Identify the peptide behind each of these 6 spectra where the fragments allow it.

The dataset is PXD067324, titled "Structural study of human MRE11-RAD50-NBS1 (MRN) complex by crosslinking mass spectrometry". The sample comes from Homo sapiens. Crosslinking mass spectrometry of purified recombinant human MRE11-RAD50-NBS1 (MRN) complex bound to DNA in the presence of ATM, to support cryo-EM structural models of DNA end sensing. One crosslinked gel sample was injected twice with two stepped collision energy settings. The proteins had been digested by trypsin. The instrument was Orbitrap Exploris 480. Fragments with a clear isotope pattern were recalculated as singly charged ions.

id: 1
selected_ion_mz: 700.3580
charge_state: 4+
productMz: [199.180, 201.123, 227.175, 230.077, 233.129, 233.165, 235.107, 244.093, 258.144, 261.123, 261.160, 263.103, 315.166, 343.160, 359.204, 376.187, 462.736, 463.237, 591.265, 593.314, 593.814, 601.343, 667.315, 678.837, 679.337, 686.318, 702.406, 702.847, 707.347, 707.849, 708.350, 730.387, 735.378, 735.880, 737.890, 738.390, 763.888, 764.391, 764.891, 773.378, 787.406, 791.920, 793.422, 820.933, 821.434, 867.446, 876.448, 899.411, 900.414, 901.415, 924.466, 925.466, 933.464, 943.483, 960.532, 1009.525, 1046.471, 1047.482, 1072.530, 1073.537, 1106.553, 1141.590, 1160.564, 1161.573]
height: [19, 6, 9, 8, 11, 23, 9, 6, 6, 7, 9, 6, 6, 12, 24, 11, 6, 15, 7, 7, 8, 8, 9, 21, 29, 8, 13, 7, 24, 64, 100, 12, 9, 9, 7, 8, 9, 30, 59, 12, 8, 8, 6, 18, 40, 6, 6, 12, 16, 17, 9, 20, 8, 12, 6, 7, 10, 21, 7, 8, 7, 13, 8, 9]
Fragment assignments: 359.204 y3, 601.343 y5, 730.387 y6, 924.466 y7, 462.736 y7++, 678.837 y11++, 707.347 y12++, 763.888 y13++, 899.411 b8, 1046.471 b9, 679.337 y11++ isotope
Peptide call: LAQENEVDFILLGGDLFH(cam)ENKPSR
Certainty: less likely
Competing matches: LAQENEVDFILLGGDLFHE(cam)NKPSR [less likely]
These differ only in where the modification sits.

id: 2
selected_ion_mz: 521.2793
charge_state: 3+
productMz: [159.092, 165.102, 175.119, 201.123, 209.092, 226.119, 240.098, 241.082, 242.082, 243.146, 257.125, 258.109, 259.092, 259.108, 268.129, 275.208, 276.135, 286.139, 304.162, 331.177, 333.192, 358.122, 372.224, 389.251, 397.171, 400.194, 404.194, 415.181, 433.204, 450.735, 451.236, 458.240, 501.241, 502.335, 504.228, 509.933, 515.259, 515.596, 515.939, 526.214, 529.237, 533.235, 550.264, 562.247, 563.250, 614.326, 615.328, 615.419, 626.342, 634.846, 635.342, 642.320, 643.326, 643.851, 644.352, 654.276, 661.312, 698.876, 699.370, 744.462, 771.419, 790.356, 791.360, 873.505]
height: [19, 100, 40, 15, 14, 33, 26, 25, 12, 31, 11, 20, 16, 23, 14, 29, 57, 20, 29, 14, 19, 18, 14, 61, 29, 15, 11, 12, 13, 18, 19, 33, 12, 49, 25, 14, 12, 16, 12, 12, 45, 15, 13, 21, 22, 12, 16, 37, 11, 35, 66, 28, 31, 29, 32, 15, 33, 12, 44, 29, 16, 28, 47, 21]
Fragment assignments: 275.208 y2, 389.251 y3, 502.335 y4, 615.419 y5, 744.462 y6, 873.505 y7, 643.851 y10++, 276.135 b2, 404.194 b3, 533.235 b4, 372.224 y3-NH3, 634.846 y10-H2O++, 635.342 y10-NH3++, 698.876 y11-H2O++, 259.108 b2-NH3, 397.171 internal EK(fo)E-H2O, 415.181 internal EK(fo)E, 644.352 y10++ isotope
Peptide call: FQQEK(fo)EELINKK
Certainty: highly likely
Competing matches: nothing close

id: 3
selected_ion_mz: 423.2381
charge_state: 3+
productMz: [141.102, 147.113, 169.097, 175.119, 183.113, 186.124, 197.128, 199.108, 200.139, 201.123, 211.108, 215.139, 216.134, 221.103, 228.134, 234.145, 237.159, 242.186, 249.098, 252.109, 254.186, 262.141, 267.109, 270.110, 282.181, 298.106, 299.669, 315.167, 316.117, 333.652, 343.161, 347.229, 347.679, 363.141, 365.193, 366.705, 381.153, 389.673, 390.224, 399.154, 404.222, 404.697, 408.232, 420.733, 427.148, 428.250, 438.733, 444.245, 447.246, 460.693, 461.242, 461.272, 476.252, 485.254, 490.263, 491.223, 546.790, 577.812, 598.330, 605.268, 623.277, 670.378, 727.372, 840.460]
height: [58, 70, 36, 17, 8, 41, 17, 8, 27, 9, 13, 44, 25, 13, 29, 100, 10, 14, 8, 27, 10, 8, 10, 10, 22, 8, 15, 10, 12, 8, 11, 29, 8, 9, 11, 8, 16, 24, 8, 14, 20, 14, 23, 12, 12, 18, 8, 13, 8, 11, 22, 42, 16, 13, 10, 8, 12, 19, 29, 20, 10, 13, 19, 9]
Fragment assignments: 147.113 y1, 234.145 y2, 347.229 y3, 461.272 y4, 598.330 y5, 299.669 y5++, 727.372 y6, 840.460 y7, 420.733 y7++, 485.254 y8++, 577.812 y9++, 428.250 b3, 670.378 b5, 404.222 b6++, 461.242 b7++, 216.134 y2-H2O, 444.245 y4-NH3, 476.252 y8-H2O++, 282.181 b2-NH3, 141.102 b2-H2O++, 183.113 internal LS-H2O, 200.139 internal NL-CO, 201.123 internal LS, 228.134 internal NL, 249.098 internal EH-H2O, 252.109 internal HN, 267.109 internal EH, 315.167 internal K(cam)E, 363.141 internal EHN-H2O, 365.193 internal HNL, 381.153 internal EHN
Peptide call: LK(cam)EIEHNLSK
Certainty: more likely than not
Competing matches: nothing close

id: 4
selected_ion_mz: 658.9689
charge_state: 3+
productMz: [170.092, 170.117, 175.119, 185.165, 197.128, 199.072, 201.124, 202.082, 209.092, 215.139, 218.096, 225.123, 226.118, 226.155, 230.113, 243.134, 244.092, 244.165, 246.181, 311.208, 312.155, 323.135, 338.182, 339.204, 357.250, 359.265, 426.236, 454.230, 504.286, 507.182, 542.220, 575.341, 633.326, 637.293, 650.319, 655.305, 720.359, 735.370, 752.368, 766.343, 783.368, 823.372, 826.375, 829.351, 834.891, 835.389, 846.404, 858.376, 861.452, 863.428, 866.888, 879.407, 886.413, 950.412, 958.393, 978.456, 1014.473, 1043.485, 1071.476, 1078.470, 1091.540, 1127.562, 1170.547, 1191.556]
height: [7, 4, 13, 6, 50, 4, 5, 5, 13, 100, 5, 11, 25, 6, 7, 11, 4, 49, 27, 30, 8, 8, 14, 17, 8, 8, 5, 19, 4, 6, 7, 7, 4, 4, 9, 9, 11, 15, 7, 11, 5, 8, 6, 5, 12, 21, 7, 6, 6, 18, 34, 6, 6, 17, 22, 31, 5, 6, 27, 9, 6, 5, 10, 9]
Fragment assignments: 244.165 y2, 357.250 y3, 504.286 y4, 633.326 y5, 720.359 y6, 835.389 y7, 950.412 y8, 1078.470 y9, 1191.556 y10, 766.343 y13++, 823.372 y14++, 866.888 y15++, 243.134 b2, 226.155 y2-H2O, 886.413 y8-CH4SO, 1014.473 y9-CH4SO, 1127.562 y10-CH4SO, 834.891 y15-CH4SO++, 858.376 y15-NH3++, 225.123 b2-H2O, 312.155 b3-H2O, 215.139 a2, 454.230 internal N(-nh3)DKL
Peptide call: EISNN(-nh3)DKLQDDSEM(ox)LPK
Certainty: about even
Competing matches: EISN(-nh3)NDKLQDDSEM(ox)LPK [less likely]
These differ only in where the modification sits.

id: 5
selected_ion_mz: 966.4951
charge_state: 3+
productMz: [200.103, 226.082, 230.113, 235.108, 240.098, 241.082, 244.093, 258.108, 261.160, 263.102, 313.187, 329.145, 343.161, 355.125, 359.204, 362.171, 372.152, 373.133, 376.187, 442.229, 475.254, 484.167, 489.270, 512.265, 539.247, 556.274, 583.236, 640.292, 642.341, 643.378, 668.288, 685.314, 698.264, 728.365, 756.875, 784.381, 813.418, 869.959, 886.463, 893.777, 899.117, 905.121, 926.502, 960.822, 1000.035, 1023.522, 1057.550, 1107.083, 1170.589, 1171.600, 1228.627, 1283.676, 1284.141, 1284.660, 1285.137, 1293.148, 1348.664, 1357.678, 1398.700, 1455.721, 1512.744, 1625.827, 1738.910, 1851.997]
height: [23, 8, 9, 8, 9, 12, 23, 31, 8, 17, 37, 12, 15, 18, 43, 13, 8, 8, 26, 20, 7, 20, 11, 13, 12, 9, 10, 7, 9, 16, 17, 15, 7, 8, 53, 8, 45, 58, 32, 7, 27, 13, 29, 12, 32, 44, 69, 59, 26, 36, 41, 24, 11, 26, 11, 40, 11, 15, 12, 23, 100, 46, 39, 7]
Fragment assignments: 643.378 y5, 886.463 y7, 1023.522 y8, 512.265 y8++, 1170.589 y9, 1283.676 y10, 642.341 y10++, 1398.700 y11, 1455.721 y12, 728.365 y12++, 1512.744 y13, 756.875 y13++, 1625.827 y14, 813.418 y14++, 1738.910 y15, 869.959 y15++, 1851.997 y16, 926.502 y16++, 1000.035 y17++, 1057.550 y18++, 1107.083 y19++, 1171.600 y20++, 1228.627 y21++, 1293.148 y22++, 905.121 y23+++, 313.187 b3, 442.229 b4, 556.274 b5, 685.314 b6, 784.381 b7, 1284.141 y22-H2O++, 1348.664 y23-NH3++, 539.247 b5-NH3, 668.288 b6-NH3, 960.822 precursor-NH3+++, 200.103 internal AQ, 226.082 internal EN-H2O, 230.113 internal QE-CO, 235.108 internal DF-CO, 240.098 internal QE-H2O, 244.093 internal EN, 258.108 internal QE, 261.160 internal FI, 263.102 internal DF, 329.145 internal AQE, 343.161 internal NEV, 355.125 internal ENE-H2O, 362.171 internal VDF, 372.152 internal QEN, 373.133 internal ENE, 376.187 internal DFI, 475.254 internal VDFI, 489.270 internal DFIL
Peptide call: LAQENEVDFILLGGDLFHENK(fo)PSRK
Certainty: more likely than not
Competing matches: LAQENEVDFILLGGDLFHENKPS(fo)RK [less likely]
These differ only in where the modification sits.

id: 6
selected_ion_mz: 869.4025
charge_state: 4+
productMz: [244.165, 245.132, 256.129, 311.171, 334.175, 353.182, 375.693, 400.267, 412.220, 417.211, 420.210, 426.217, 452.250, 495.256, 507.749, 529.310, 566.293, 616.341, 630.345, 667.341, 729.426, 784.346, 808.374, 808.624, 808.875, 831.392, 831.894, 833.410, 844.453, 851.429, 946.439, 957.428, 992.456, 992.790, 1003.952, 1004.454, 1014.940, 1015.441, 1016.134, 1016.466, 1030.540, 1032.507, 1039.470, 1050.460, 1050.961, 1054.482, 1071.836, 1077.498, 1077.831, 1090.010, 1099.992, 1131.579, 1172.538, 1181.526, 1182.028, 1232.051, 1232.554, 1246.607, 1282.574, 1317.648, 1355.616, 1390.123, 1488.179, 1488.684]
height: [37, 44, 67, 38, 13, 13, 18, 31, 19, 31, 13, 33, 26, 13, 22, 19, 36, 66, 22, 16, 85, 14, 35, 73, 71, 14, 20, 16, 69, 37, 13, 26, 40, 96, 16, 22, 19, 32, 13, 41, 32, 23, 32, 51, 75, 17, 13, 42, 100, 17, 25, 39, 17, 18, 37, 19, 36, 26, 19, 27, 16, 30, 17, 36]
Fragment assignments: 244.165 y2, 400.267 y3, 529.310 y4, 616.341 y5, 729.426 y6, 844.453 y7, 1030.540 y8, 1131.579 y9, 566.293 y9++, 1246.607 y10, 1317.648 y11, 831.392 y14++, 957.428 y16++, 1014.940 y17++, 1050.460 y18++, 1099.992 y19++, 1181.526 y20++, 1232.051 y21++, 1282.574 y22++, 1390.123 y24++, 1488.179 y26++, 992.456 y26+++, 1016.134 y27+++, 1077.498 y29+++, 808.374 y29++++, 245.132 b2, 256.129 internal PSA, 311.171 internal PVN, 334.175 internal YVA, 353.182 internal PSAP, 412.220 internal PVNT, 452.250 internal PSAPV, 808.624 y29++++ isotope, 808.875 y29++++ 2nd isotope, 831.894 y14++ isotope, 992.790 y26+++ isotope, 1015.441 y17++ isotope, 1016.466 y27+++ isotope, 1050.961 y18++ isotope, 1077.831 y29+++ isotope, 1182.028 y20++ isotope, 1232.554 y21++ isotope, 1488.684 y26++ isotope
Peptide call: LMPSAPVNTTTYVADTESEQADTWDLSERPK plus a sodium ion in place of a proton (+21.982 Da), site not determined
Certainty: highly likely
Competing matches: nothing close